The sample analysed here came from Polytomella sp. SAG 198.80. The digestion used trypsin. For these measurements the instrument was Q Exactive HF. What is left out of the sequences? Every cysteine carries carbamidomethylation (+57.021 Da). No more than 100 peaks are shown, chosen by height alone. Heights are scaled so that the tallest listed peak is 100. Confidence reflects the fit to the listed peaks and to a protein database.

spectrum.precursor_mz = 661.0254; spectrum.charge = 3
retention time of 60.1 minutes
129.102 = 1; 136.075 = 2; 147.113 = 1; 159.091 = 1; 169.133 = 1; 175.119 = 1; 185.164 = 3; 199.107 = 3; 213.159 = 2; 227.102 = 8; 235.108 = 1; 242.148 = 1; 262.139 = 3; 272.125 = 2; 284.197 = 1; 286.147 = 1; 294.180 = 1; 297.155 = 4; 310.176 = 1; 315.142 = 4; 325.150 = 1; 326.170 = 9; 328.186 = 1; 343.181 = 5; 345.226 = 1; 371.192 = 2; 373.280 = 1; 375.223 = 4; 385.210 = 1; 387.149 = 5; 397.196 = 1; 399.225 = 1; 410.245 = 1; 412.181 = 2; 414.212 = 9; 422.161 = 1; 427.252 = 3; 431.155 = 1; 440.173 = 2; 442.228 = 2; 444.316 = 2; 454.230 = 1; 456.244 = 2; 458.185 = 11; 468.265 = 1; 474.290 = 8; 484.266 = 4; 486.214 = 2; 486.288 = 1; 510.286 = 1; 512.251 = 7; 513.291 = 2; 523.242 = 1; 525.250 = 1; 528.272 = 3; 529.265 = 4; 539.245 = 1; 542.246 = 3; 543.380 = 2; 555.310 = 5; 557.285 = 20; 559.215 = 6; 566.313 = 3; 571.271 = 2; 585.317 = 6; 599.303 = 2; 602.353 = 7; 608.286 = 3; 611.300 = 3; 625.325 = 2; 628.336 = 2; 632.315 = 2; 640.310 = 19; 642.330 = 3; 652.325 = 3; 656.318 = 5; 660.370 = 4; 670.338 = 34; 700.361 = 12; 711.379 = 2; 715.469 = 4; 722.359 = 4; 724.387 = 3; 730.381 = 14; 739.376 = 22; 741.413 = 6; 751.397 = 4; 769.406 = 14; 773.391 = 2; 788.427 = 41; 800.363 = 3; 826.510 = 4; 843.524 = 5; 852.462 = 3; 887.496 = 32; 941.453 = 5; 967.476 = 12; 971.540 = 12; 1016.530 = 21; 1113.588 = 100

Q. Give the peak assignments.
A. y9 at 1113.588, y6 at 788.427, b7 at 670.338, y7 at 887.496, internal PEVWQV at 739.376, y8 at 1016.530, internal PEVWQ at 640.310, b8 at 769.406, internal VPE at 326.170, internal VWQ at 414.212, y4 at 474.290, internal PE at 227.102, internal PEVW at 512.251, y5 at 602.353, a8 at 741.413, y5-NH3 at 585.317, b6 at 555.310, internal DGVD at 387.149, internal WQ at 315.142, y3 at 375.223, b8-H2O at 751.397, a2 at 185.164, internal PE-CO at 199.107, y2 at 262.139, b7-H2O at 652.325, b2 at 213.159, internal DGV at 272.125, b5 at 456.244, internal GVDV at 371.192, y1 at 147.113, y1-H2O at 129.102, b4 at 399.225, internal VLD at 328.186, immonium W at 159.091, b3 at 284.197

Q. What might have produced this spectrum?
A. IVADGVDVVPEVWQVLDK, probability 0.99

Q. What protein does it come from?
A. Glucose-6-phosphate isomerase (PPAR00522_LOCUS15570, A0A7S0YIS7, Polytomella parva), residues 172 to 189 (not unique: other genes encoding it, 1).